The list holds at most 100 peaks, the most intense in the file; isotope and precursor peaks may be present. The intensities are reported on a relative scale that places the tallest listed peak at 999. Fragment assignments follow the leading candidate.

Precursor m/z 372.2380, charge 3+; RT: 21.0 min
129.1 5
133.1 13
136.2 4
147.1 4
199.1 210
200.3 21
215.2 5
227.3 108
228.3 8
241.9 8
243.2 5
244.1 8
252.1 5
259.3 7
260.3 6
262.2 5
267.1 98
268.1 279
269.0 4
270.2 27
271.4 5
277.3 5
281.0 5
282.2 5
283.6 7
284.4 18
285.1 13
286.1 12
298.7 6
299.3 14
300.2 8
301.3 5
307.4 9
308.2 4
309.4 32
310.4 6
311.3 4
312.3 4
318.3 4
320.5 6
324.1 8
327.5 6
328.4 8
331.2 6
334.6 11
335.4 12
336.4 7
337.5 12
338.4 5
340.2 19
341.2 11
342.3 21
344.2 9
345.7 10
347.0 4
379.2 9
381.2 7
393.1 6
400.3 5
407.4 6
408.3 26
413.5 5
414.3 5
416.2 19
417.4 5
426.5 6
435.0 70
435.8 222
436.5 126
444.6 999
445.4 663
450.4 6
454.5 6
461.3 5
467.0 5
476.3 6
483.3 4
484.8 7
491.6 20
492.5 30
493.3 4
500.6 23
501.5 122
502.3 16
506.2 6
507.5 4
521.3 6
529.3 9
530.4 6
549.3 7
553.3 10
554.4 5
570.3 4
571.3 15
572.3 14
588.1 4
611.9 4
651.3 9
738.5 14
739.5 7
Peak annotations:
a2: 199.1
b2: 227.3
y2-H2O: 270.2
y8-NH3²⁺: 436.5
y8²⁺: 444.6
y9-H2O²⁺: 492.5
y9²⁺: 501.5
Match: IIGAGK[Label:2H(4)]PWHK[Label:2H(4)]
Assignment confidence: favoured, 80%

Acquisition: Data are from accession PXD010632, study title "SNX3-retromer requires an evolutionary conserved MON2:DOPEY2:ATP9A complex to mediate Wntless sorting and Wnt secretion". Taxonomy: Homo sapiens. Sample details: strain: RPE-1; material: cell lysate; extract: GFP nanotrap immunoprecipitation; silac channels: GFP (light), GFP-SNX3 (medium), GFP-SNX12 (heavy). The protein sample was treated with trypsin for digestion. The measurements used LTQ Orbitrap Velos as the mass spectrometer and CID for fragmentation. Low-resolution MS/MS; allow 0.5 m/z on fragment masses.